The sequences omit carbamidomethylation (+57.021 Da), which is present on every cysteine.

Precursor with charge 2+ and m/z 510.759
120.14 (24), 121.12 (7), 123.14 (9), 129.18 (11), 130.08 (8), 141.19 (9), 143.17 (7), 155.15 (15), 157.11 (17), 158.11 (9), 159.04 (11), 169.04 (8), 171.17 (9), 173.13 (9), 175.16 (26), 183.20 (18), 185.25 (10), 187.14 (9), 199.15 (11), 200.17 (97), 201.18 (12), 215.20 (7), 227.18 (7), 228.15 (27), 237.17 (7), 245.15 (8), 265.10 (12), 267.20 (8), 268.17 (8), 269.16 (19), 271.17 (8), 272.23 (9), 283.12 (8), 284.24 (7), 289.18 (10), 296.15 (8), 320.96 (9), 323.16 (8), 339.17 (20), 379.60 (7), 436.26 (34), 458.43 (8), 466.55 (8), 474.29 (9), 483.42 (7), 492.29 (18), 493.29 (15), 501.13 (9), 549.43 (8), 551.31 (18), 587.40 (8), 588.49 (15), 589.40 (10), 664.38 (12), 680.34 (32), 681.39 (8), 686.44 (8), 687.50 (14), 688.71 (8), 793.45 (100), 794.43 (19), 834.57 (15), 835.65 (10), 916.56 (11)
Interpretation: NILEDFNR, confident, 99%
Modifications: none
Theoretical neutral mass: 1019.5036 Da
Intensity explained: 47%
Backbone bonds with an ion: 6 of 7
Protein match: Dihydrolipoyllysine-residue succinyltransferase component of 2-oxoglutarate dehydrogenase complex (sucB, P57389)
Position in protein: 408-415
Explained peaks:
120.14 24 Imm-F
121.12 7 ?
123.14 9 ?
129.18 11 ?
130.08 8 ?
141.19 9 ?
143.17 7 ?
155.15 15 ?
157.11 17 y(1)-H2O
158.11 9 ?
159.04 11 ?
169.04 8 ?
171.17 9 ?
173.13 9 ?
175.16 26 y(1)
183.20 18 ?
185.25 10 ?
187.14 9 ?
199.15 11 ?
200.17 97 a(2)
201.18 12 ?
215.20 7 ?
227.18 7 ?
228.15 27 b(2)
237.17 7 ?
245.15 8 ?
265.10 12 ?
267.20 8 y(4)-H2O²⁺
268.17 8 ?
269.16 19 ?
271.17 8 y(2)-H2O
272.23 9 ?
283.12 8 ?
284.24 7 ?
289.18 10 y(2)
296.15 8 ?
320.96 9 ?
323.16 8 b(3)-H2O
339.17 20 ?
379.60 7 ?
436.26 34 y(3)
458.43 8 ?
466.55 8 ?
474.29 9 ?
483.42 7 ?
492.29 18 ?
493.29 15 ?
501.13 9 ?
549.43 8 ?
551.31 18 y(4)
587.40 8 ?
588.49 15 ?
589.40 10 ?
664.38 12 ?
680.34 32 y(5)
681.39 8 y(5) iso1
686.44 8 ?
687.50 14 ?
688.71 8 ?
793.45 100 y(6)
794.43 19 y(6) iso1
834.57 15 ?
835.65 10 ?
916.56 11 ?

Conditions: Sampled organism(s): Buchnera aphidicola str. APS (Acyrthosiphon pisum). Sample details: strain: APS (symbiont of Acyrthosiphon pisum); material: Buchnera cells isolated from pea aphids; host: Acyrthosiphon pisum line LSR1, 4th instar. Peptides were generated by digestion with trypsin. Instrument of acquisition: Orbitrap Fusion. Fragment tolerance: 0.5 m/z.